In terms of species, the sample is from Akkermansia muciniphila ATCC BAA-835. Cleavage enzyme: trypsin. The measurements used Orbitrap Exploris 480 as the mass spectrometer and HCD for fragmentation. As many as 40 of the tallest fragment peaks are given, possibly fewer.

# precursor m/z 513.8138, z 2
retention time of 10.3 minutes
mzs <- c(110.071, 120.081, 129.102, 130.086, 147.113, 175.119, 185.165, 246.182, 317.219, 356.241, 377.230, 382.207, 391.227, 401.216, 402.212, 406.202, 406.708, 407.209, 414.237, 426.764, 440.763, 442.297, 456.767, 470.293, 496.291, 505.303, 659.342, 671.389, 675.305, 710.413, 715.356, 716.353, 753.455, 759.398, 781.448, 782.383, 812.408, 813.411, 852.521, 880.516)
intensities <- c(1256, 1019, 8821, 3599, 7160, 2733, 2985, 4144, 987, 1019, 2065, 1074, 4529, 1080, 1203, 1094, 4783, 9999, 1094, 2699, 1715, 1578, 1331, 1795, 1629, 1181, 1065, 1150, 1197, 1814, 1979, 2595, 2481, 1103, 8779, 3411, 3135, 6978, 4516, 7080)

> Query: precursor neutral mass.
First m/z − 1.00728, then × 2: 1025.613 Da.

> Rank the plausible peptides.
AKRPAWAVK, probability 0.99

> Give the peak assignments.
129.102 is y1-H2O+, 781.448 is b7+, 147.113 is y1+, 880.516 is b8+, 391.227 is b7++, 852.521 is a8+, 246.182 is y2+, 130.086 is y1-NH3+, 753.455 is a7+, 710.413 is b6+, 440.763 is b8++, 505.303 is parent-NH3++, 671.389 is y6+, 356.241 is b3+, 317.219 is y3+

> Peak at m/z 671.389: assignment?
Peak at m/z 671.389, assigned y6+: the last 6 residues (PAWAVK), charge 1+.

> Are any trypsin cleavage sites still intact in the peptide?
Cleavage did not occur after K2; the total is 1.

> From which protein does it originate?
Peptidase M22 glycoprotease (Amuc_1571, B2ULK5), residues 213 to 221.